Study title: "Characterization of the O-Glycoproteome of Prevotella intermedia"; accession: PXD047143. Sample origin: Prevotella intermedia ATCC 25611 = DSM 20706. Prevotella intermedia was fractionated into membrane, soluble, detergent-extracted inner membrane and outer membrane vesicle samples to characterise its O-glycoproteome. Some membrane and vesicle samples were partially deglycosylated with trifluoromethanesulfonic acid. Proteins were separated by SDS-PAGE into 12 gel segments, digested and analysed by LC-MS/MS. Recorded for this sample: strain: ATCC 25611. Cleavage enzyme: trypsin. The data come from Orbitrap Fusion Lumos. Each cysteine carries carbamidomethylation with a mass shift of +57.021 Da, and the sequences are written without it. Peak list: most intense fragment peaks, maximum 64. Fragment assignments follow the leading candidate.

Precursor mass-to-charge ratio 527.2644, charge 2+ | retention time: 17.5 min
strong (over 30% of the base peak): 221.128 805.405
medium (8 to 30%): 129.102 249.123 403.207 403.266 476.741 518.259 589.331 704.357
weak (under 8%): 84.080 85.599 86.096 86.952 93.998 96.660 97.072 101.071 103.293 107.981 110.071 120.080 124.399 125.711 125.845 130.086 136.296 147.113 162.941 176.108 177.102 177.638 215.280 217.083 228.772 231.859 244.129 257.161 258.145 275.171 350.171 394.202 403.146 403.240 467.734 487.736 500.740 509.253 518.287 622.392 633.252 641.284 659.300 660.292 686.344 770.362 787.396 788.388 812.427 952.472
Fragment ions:
y1 147.113
y2 275.171
y3 403.266
y5 589.331
y6 704.357
y7 805.405
y7^2 403.207
y8 952.472
y8^2 476.741
b2 249.123
b3 350.171
y1-H2O 129.102
y1-NH3 130.086
y2-H2O 257.161
y2-NH3 258.145
y6-H2O 686.344
y7-H2O 787.396
y7-H2O^2 394.202
y8-H2O^2 467.734
b6-H2O 633.252
a2 221.128
prec-H2O^2 518.259
internal TD 217.083
internal DK 244.129
internal TDAD 403.146
immonium K-NH3 84.080
immonium Q 101.071
immonium F 120.080
Shortlist:
* TFTDADKQK 0.99
Elemental formula: C45H72N12O17
Precursor mass error: +0.4 ppm
Cleavages seen: 7 of 8
Neutral mass: 1052.514 Da